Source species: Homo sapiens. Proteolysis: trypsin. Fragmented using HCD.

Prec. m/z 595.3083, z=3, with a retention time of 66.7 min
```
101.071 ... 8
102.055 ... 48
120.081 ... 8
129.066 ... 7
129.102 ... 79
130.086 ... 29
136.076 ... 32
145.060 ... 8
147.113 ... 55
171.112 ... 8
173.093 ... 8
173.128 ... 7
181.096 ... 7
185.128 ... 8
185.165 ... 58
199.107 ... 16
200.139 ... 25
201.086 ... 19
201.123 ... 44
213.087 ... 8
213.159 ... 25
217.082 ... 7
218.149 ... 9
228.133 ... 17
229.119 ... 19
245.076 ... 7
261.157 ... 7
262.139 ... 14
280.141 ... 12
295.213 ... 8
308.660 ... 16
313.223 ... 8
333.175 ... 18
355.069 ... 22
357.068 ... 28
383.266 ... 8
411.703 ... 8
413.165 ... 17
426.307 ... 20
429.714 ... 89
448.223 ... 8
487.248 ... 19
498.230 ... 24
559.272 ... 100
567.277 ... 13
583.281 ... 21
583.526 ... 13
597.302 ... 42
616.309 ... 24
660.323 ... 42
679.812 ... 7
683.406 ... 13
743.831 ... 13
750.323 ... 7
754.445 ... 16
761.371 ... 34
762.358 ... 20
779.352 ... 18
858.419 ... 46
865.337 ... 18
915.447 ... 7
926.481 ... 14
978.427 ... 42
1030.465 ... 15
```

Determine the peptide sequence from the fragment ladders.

The precursor ion (m/z 595.3083, charge 3+) has a neutral mass of 1782.903 Da.

y ladder, read from the C-terminal end, beginning with water plus a proton (19.018):
y1 147.113: +128.095 = K
y2 262.139: +115.026 = D
y3 333.175: +71.036 = A
y5 559.272: +226.097 = a gap (could be E + P, in either order)
y6 660.323: +101.051 = T
y7 761.371: +101.048 = T
y8 858.419: +97.048 = P
y9 915.447: +57.028 = G
y10 1030.465: +115.018 = a gap consistent with D
From: last y ion; to: whole peptide (MH+); difference: 753.45 = a stretch of undetermined residues

b ladder as read from the N-terminus, with a proton (1.007) as the base:
b2 200.139: +199.132 = a gap (could be A + K, in either order)
b3 313.223: +113.084 = L/I
b4 426.307: +113.084 = L/I
b(n) 683.406: +257.099 = a gap (could be A + W, or C(+57.02) + P, or E + Q, in either order)
b(n) 754.445: +71.039 = A
b(n) 926.481: +172.036 = a gap (could be D + G, in either order)

Result: {199.132}LL{257.099}A{115.018}GPTT{226.097}ADK, incomplete where a mass is shown. L stands for leucine or isoleucine, which have the same mass.

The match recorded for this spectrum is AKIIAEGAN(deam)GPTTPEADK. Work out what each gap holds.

The gap of 199.132 is AK, calculated 199.132.
The gap of 257.099 is AEG, calculated 257.101.
The gap of 115.018 is N(deam), calculated 115.027.
The gap of 226.097 is PE, calculated 226.095.
Calculated mass 1782.900 Da; observed 1782.903 Da.

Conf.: confident
Interpreted peaks: 101.071 int GA-28 | 102.055 immonium E | 129.066 int GA | 129.102 y1-18 | 130.086 y1-17 | 147.113 y1 | 171.112 int PT-28 | 173.093 int AE-28 | 181.096 int PT-18 | 185.128 int IA | 199.107 int PT | 200.139 b2 | 201.086 int AE | 262.139 y2 | 280.141 y5^2 | 295.213 b3-18 | 313.223 b3 | 333.175 y3 | 413.165 int PEAD | 426.307 b4 | 429.714 y8^2 | 559.272 y5 | 660.323 y6 | 679.812 y14^2 | 683.406 b7 | 754.445 b8 | 761.371 y7 | 858.419 y8 | 915.447 y9 | 926.481 b10 | 1030.465 y10